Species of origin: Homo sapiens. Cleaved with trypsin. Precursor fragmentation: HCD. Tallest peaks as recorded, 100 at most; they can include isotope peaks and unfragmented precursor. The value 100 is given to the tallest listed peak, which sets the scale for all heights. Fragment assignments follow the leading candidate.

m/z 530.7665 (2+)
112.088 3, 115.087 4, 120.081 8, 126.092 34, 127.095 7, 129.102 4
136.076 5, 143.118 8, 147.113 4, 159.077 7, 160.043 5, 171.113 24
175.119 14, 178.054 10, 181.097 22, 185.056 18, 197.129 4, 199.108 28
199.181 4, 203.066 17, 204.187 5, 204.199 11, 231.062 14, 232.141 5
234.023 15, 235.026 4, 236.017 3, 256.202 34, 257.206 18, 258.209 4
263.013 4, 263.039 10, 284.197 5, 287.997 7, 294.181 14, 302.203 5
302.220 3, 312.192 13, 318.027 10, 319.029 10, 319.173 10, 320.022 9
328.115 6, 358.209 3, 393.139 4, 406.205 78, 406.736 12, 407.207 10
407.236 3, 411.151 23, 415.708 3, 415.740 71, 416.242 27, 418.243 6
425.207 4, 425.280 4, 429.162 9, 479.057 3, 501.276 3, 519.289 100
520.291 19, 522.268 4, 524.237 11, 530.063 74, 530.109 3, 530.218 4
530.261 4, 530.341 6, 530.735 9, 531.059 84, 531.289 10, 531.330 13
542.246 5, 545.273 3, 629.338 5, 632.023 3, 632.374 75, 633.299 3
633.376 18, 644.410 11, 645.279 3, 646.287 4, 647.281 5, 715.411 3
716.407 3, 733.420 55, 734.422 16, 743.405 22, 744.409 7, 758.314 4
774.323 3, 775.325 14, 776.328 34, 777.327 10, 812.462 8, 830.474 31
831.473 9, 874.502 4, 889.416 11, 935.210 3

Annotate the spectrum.
175.119 (y1), 232.141 (y2), 319.173 (y3), 406.205 (y4), 519.289 (y5), 632.374 (y6), 733.420 (y7), 830.474 (y8), 415.740 (y8++), 231.062 (b2), 328.115 (b3), 429.162 (b4), 542.246 (b5), 501.276 (y5-H2O), 715.411 (y7-H2O), 358.209 (y7-H2O++), 812.462 (y8-H2O), 406.736 (y8-H2O++), 411.151 (b4-H2O), 524.237 (b5-H2O), 203.066 (a2), 171.113 (int(PT-CO)), 181.097 (int(PT-H2O)), 199.108 (int(PT)), 294.181 (int(PTL-H2O)), 312.192 (int(PTL)), 112.088 (immonium R-NH3), 407.207 (y4 isotope), 407.236 (y8-H2O++ isotope), 416.242 (y8++ isotope), 520.291 (y5 isotope), 633.376 (y6 isotope), 734.422 (y7 isotope), 831.473 (y8 isotope)

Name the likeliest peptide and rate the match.
DDPTLLSSGR (confident)

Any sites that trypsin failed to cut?
No site was missed.

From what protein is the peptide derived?
Protein-L-isoaspartate(D-aspartate) O-methyltransferase (PCMT1, P22061), residues 126 to 135.

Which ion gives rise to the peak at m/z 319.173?
Peak m/z 319.173 -> y3: the last 3 residues (SGR), charge 1+.